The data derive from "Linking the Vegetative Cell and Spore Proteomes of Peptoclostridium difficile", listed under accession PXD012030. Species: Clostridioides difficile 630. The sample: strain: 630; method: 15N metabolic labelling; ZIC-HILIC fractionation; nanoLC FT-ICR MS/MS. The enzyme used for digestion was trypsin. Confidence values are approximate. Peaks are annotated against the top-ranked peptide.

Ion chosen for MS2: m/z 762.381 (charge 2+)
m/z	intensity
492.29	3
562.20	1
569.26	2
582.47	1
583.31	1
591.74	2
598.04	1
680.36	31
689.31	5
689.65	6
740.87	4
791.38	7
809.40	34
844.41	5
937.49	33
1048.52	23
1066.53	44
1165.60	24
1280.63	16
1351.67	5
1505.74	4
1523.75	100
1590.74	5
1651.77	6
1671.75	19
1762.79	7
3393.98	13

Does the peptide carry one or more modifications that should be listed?
The answer is no.

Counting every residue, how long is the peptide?
A total of 14 residues.

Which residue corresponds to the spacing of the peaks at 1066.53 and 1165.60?
A residue mass of 99.07, that of valine (V), matches the observed gap of 99.07.

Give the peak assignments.
492.29 is y4 | 680.36 is y6 | 809.40 is y7 | 937.49 is y8 | 1066.53 is y9 | 1165.60 is y10 | 583.31 is y10^2+ | 1280.63 is y11 | 1351.67 is y12 | 844.41 is b8 | 791.38 is y7-H2O | 1048.52 is y9-H2O | 569.26 is b6-H2O | 1523.75 is parent

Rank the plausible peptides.
TAADVEKEGMFIGR, 0.99